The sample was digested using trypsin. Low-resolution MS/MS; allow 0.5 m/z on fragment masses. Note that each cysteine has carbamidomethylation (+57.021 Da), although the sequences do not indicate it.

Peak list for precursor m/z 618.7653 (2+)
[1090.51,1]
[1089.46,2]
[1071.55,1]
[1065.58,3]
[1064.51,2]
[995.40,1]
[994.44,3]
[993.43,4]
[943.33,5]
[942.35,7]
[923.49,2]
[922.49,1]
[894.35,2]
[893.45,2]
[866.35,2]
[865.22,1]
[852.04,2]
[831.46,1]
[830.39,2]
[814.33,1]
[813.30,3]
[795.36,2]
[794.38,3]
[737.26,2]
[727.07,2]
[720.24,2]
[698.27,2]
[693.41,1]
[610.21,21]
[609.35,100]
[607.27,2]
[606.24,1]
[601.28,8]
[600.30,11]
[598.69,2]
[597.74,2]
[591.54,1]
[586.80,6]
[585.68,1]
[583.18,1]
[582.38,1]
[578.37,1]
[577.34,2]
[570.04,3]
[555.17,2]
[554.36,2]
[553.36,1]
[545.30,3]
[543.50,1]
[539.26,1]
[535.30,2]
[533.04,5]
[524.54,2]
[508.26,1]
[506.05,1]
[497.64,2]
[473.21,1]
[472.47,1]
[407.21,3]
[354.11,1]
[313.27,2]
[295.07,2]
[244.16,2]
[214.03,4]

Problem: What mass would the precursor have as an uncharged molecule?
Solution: Multiplying (m/z − 1.00728) by 2 gives a neutral mass of 1235.516 Da.

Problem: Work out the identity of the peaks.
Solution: 244.16 -> y(2), 698.27 -> y(5), 813.30 -> y(6), 942.35 -> y(7), 545.30 -> y(8)²⁺, 295.07 -> b(2), 993.43 -> b(7), 609.35 -> parent-H2O²⁺, 814.33 -> y(6) M+1, 943.33 -> y(7) M+1, 994.44 -> b(7) M+1

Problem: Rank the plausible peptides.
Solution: FM(ox)EDYYQPK
Chance of being right: 99%